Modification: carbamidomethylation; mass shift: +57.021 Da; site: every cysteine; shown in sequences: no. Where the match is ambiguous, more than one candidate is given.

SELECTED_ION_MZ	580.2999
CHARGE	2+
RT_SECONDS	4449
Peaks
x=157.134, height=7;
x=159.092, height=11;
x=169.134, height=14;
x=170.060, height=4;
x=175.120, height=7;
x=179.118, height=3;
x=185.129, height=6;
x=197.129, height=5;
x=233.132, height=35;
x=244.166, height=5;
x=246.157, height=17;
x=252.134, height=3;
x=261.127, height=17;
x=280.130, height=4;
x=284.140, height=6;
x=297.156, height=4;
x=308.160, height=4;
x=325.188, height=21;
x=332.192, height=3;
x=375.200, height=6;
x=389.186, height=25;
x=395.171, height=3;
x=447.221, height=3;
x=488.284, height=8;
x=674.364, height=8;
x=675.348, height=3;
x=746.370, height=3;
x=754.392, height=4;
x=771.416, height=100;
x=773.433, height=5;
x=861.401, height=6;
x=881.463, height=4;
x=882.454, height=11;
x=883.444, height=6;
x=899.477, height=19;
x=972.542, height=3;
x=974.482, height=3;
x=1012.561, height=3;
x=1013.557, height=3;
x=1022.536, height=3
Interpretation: M[+15.9949]LQPWLEAR
Assignment confidence: firm
Formula: C52H82N14O14S
Precursor mass error: -0.3 ppm
Share of listed intensity explained: 76%
Cleavages seen: 8 of 8
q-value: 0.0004
Observed mass: 1158.585 Da
Residues whose order the peaks leave open: none
Peak labels: 159.092 is W immonium, 175.120 is y1, 197.129 is b2-CH4SO, 233.132 is a2, 246.157 is y2, 261.127 is b2, 284.140 is internal PW, 325.188 is b3-CH4SO, 375.200 is y3, 389.186 is b3, 488.284 is y4, 674.364 is y5, 754.392 is y6-NH3, 771.416 is y6, 881.463 is y7-H2O, 882.454 is y7-NH3, 899.477 is y7, 1012.561 is y8, 1013.557 is y8 13C

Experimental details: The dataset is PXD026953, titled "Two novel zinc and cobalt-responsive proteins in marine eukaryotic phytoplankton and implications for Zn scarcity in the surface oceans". Proteins were digested with trypsin. MS instrument: Q Exactive.